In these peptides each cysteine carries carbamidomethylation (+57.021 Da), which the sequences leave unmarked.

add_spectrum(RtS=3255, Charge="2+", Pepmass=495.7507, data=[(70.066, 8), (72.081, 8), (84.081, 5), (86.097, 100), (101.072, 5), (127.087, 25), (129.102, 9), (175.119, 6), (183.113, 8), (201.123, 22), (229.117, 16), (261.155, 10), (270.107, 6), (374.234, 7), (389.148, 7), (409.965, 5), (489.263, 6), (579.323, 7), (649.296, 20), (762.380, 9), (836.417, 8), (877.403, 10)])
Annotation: 261.155 -> y2, 374.234 -> y3, 489.263 -> y4, 649.296 -> y5, 762.380 -> y6, 877.403 -> y7, 229.117 -> b2, 129.102 -> y1-H2O, 201.123 -> a2, 389.148 -> DIC internal, 84.081 -> Imm-K-NH3, 86.097 -> Imm-L/I
Match: LDICDINK
Probability: 99%
Also possible: n/a
Modifications: only the fixed ones | Molecular formula: C41H71N11O15S | Calculated monoisotopic mass: 989.4852 Da | Explained intensity: 72% | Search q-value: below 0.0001 | Order not shown by the fragments: N7-K8

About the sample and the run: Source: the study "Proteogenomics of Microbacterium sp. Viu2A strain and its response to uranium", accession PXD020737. Sample: Microbacterium sp. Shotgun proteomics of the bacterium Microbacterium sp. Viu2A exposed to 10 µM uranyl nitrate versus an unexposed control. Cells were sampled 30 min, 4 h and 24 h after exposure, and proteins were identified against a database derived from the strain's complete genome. Sample details: strain: Viu2A. Protease used: trypsin. The measurements were made on Q Exactive HF.